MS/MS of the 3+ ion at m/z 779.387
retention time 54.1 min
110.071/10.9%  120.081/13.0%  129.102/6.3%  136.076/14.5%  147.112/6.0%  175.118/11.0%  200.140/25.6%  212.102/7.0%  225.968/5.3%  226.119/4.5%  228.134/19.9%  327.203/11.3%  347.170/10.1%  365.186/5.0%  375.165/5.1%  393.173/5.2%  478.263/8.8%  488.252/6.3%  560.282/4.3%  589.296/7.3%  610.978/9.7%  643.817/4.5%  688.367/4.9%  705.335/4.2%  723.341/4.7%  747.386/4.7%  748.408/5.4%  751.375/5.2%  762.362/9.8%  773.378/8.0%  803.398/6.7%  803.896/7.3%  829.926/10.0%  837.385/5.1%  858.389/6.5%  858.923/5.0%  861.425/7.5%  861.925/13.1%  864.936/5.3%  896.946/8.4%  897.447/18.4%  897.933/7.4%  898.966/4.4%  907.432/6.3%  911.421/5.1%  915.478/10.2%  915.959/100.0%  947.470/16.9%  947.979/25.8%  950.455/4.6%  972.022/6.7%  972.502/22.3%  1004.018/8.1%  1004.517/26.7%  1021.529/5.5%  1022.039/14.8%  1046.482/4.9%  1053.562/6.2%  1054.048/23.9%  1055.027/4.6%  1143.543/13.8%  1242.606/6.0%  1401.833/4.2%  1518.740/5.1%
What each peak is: 175.118 [y1 +R] | 748.408 [y6] | 1143.543 [y9 +HEE] | 1242.606 [y10 +V] | 1518.740 [y12 +YL] | 803.398 [y13++ +S] | 915.959 [y15++ +PQ] | 972.502 [y16++ +L] | 1054.048 [y17++ +Y] | 393.173 [b4] | 751.375 [y12-NH3++] | 858.923 [y14-NH3++] | 907.432 [y15-NH3++] | 212.102 [b3-H2O] | 375.165 [b4-H2O] | 488.252 [b5-H2O] | 773.378 [parent-H2O+++] | 589.296 [PQSYL internal] | 688.367 [PQSYLV internal] | 110.071 [imm. H] | 136.076 [imm. Y] | 803.896 [y13++ isotope]
Shortlist:
#1 AGTYLPQSYLVHEEMIVTER (high)
Chemical formula: C104H162N26O33S
Calculated mass: 2335.1518 Da
Share of listed intensity explained: 43%
Bonds covered: 9 of 19
Observed mass: 2335.139 Da
Residues whose order the peaks leave open: A1-T3, P6-Q7, Y9-L10, H12-E14, M15-E19

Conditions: The analysed material came from Scophthalmus maximus. Sample conditions: material: liver lipid droplets; time: 48 hours post-injection; treatment: PBS injection (control). Proteins were proteolysed with trypsin. Instrument and fragmentation method: Q Exactive HF, HCD.